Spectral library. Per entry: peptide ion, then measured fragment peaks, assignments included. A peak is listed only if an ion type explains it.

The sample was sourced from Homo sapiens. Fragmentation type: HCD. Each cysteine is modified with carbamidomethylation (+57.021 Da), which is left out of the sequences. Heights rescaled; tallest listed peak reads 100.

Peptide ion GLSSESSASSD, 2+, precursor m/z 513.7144
134.045 63 y1
143.118 92 a2
147.076 14 int. SS-CO
157.061 16 int. SS-H2O
159.076 8 int. SA
171.113 50 b2
175.071 44 int. SS
199.072 8 int. SE-H2O
203.066 22 y2-H2O
217.081 9 int. SE
221.077 100 y2
228.097 14 int. SSA-H2O
246.107 9 int. SSA
258.144 18 b3
286.103 22 int. SSE-H2O
290.098 14 y3-H2O
304.114 12 int. SSE
308.109 23 y3
327.166 11 b4-H2O
333.140 12 int. SSAS
448.164 8 y5-H2O
456.210 10 b5-H2O
543.242 8 b6-H2O
553.207 9 y6
701.311 12 b8-H2O
788.337 7 b9-H2O
Estimated probability: 99%

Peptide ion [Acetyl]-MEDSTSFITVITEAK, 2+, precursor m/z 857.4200
120.081 14 imm(F)
129.102 15 y1-H2O
146.063 51 a1
174.058 83 b1
217.081 15 int. ED-CO
218.150 30 y2
227.066 21 int. ED-H2O
245.076 100 int. ED
303.101 28 b2
418.128 59 b3
448.240 80 y4
505.162 25 b4
561.323 28 y5
588.198 23 b5-H2O
660.394 24 y6
761.443 65 y7
822.302 24 b7-H2O
874.525 74 y8
1021.595 26 y9
1108.617 76 y10
1209.671 25 y11
Estimated probability: 99%

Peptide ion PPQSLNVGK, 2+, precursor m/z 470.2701
129.103 100 y1-H2O
130.087 45 y1-NH3
147.114 46 y1
173.129 26 int. SL-CO
186.125 23 y2-H2O
201.125 18 int. SL
204.136 60 y2
226.119 23 int. PQ
303.204 19 y3
323.174 19 b3
410.205 27 b4
413.224 17 y8-NH3++
421.743 60 y8++
617.368 46 y6
637.338 33 b6
736.402 17 b7
745.424 20 y7
842.480 44 y8
Estimated probability: 99%

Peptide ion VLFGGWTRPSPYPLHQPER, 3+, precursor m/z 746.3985
110.072 5 imm(H)
120.082 17 imm(F)
136.077 7 imm(Y)
159.094 3 imm(W)
175.120 11 y1
185.166 61 a2
213.161 33 b2
266.126 3 int. HQ
333.671 7 y5++
401.217 10 y3
438.741 11 y7++
529.276 8 y4
666.335 13 y5
675.679 13 y17+++
676.013 20 y17+++ 13C
713.378 3 y18+++
713.706 5 y18+++ 13C
779.420 4 y6
789.419 6 y13++
789.916 7 y13++ 13C
876.475 21 y7
882.459 5 y14++
882.958 6 y14++ 13C
910.969 13 y15++
930.973 3 y16-NH3++
931.469 4 y16-NH3++ 13C
939.480 50 y16++
939.981 67 y16++ 13C
1004.506 7 y17-NH3++
1013.017 100 y17++
1069.558 11 y18++
1070.056 17 y18++ 13C
1320.682 7 y11
1361.701 4 b12
Estimated probability: 99%